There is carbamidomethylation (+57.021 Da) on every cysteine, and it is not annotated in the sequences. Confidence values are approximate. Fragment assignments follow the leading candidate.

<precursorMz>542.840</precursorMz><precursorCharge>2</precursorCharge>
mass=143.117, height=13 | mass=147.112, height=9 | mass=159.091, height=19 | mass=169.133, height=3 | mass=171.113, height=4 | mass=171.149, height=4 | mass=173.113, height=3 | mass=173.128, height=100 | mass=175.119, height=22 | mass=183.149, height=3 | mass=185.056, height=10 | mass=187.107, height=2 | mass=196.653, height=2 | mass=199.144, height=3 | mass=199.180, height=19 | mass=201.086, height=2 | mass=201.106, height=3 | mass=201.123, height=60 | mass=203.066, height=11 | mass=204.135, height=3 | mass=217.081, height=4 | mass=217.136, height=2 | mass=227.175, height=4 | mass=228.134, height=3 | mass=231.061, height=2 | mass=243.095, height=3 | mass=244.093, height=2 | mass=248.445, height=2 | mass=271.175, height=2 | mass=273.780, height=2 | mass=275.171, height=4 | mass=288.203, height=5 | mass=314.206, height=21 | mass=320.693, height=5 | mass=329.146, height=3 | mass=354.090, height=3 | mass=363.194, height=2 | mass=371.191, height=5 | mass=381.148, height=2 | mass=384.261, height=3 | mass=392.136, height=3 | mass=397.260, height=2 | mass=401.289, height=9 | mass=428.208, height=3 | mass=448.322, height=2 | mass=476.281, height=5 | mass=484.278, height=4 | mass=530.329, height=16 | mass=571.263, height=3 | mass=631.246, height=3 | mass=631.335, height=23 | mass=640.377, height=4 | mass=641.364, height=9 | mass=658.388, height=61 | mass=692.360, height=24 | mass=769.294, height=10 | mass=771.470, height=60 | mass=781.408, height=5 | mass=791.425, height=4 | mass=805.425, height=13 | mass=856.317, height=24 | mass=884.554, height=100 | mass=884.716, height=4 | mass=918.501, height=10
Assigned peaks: y1 +R at 175.119, y2 +I at 288.203, y3 +L at 401.289, y4 +E at 530.329, y5 +Q at 658.388, y6 +I at 771.470, y7 +L at 884.554, b2 +TV at 201.123, b3 +L at 314.206, y2-NH3 at 271.175, y3-NH3 at 384.261, y5-H2O at 640.377, y5-NH3 at 641.364, y5-H2O++ at 320.693, a2 at 173.128, int LI-CO at 199.180, int LI at 227.175, int IQE at 371.191, int LIQE at 484.278
Top hit: TVLIQELIR - 99%
Modified residues: none | Intensity explained: 65% | Cleavages seen: 7 of 8 | Protein match: ATP synthase subunit beta (atpD, Q6MGM7) | Protein positions: 162-170 | Taxon: Bdellovibrio bacteriovorus | Measured neutral mass: 1083.665 Da

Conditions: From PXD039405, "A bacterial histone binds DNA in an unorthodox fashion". Sample details: organism: Bdellovibrio bacteriovorus; material: cells; extract: whole cell extract; method: Q Exactive, HCD, 120 min gradient. Enzymatic digestion was performed using trypsin. MS/MS fragmentation: HCD.